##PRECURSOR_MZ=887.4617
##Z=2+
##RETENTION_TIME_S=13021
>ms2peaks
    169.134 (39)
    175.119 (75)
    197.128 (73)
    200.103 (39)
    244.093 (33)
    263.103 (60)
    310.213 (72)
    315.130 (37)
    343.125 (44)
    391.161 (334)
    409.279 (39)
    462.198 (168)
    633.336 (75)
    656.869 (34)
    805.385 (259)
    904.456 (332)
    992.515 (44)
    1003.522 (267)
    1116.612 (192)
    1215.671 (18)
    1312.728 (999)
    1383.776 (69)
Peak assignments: y1 +R 175.12, y5 633.34, y7 +GD 805.39, y8 +V 904.46, y9 +V 1003.52, y10 +L 1116.61, y11 +V 1215.67, y12 +P 1312.73, y12 2+ 656.87, y13 +A 1383.78, b2 +FD 263.10, b3 +Q 391.16, b4 +A 462.20, PV-CO internal 169.13, PV internal 197.13, QA internal 200.10, DQ internal 244.09, PVL internal 310.21, DQA internal 315.13, PVLV internal 409.28
Putative peptide: FDQAPVLVVGDVMLDR
Certainty: 0.99
Modified residues: none
Precursor mass error: -2.4 ppm
Matched intensity: 97%
Backbone bonds with an ion: 10 of 15
Protein match: Bifunctional protein HldE (hldE, Q88D93)
Location: 8-23
Precursor neutral mass: 1772.909 Da

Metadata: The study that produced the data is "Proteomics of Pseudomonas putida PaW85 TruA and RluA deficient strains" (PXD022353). Species sampled: Pseudomonas putida KT2440. The sample: strain: PaW85 (KT2440 isogenic); material: whole cells; genotype: rluA deletion; medium: M9 glucose + casamino acids; time: mid-log phase. Digestion protease: trypsin. For these measurements the instrument was LTQ Orbitrap XL.